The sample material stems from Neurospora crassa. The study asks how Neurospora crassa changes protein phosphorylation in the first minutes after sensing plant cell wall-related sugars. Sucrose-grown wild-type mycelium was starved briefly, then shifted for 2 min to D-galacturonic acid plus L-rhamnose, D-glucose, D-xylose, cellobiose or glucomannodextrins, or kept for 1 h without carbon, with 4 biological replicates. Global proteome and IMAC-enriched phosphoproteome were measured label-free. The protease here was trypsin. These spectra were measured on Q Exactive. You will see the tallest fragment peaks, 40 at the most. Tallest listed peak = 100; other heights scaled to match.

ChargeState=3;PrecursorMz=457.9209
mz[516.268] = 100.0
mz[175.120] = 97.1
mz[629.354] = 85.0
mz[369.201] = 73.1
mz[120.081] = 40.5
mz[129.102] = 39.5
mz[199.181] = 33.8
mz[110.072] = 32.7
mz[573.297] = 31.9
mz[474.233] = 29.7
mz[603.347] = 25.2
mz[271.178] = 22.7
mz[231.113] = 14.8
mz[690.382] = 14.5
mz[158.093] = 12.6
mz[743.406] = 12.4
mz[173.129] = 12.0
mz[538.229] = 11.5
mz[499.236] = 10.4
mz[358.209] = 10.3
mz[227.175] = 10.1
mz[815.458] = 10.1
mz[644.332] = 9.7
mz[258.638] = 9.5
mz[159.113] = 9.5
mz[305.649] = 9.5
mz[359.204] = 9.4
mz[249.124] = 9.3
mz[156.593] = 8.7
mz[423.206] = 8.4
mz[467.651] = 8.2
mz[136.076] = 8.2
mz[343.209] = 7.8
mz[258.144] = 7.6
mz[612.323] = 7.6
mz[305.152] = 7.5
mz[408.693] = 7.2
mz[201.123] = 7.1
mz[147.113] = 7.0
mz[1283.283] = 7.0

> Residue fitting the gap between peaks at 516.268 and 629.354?
A gap of 113.086 fits leucine or isoleucine (L/I), residue mass 113.084.

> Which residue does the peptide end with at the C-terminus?
Arginine, i.e. R.

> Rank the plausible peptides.
KKGNESVLFGHR (confident)

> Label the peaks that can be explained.
516.268 is y_4; 175.120 is y_1; 629.354 is y_5; 369.201 is y_3; 120.081 is imm F; 129.102 is b_2++; 110.072 is imm H; 158.093 is y_1-NH3; 743.406 is b_7; 499.236 is y_4-NH3; 815.458 is y_7; 644.332 is b_6; 258.638 is y_4++; 156.593 is y_2++; 612.323 is y_5-NH3

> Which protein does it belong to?
Phosphoserine phosphatase (NCU06554, Q1K8F2), residues 49 to 60.

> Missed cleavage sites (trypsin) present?
2 (after K1 and K2).

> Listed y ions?
y1, y2, y3, y4, y5 and y7.

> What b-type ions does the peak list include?
b2, b6 and b7.